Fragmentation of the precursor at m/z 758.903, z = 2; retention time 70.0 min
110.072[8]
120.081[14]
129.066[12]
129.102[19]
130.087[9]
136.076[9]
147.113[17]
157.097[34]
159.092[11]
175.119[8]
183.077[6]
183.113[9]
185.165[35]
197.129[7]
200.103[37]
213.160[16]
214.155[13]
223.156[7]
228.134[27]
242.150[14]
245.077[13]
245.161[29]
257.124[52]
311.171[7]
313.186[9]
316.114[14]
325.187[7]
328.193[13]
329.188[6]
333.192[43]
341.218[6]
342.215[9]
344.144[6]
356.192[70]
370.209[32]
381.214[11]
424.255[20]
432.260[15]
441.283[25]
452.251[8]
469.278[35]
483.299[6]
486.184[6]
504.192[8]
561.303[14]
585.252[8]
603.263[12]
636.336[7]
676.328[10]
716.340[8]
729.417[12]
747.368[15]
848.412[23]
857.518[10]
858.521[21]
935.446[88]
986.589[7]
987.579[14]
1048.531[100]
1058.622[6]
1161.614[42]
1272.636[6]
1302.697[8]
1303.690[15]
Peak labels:
129.066  internal-GA
129.102  a2
130.087  y1-NH3
147.113  y1
157.097  b2
159.092  immonium W
200.103  internal-AQ
214.155  internal-QI-CO
228.134  b3
242.150  internal-QI
245.077  internal-DE
257.124  internal-GAQ
313.186  internal-AQI
316.114  internal-ADE
333.192  y2
344.144  internal-DEV
356.192  b4
370.209  internal-GAQI
432.260  y3
441.283  a5
452.251  b5-NH3
469.278  b5
561.303  y4
636.336  y11-H2O 2+
676.328  y5
747.368  y6
848.412  y7
935.446  y8
1048.531  y9
1161.614  y10
1272.636  y11-NH3
Putative peptide: VGAQIISTADEVWK, probability 99%
PTMs: none; Formula: C68H109N17O22; Monoisotopic mass: 1515.7933 Da; Explained intensity: 69%; Protein: Alanine dehydrogenase (ald, Q1D4V2); Residues: 53-66; Protein's organism: Myxococcus xanthus; Observed mass: 1515.791 Da; Order not shown by the fragments: V1-G2

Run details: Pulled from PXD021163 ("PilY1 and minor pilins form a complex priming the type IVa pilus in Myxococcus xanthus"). The sample originates from Myxococcus xanthus DK 1622. Sample conditions: strain: DK1622 derivative. Proteolysis: trypsin. The instrument was Q Exactive.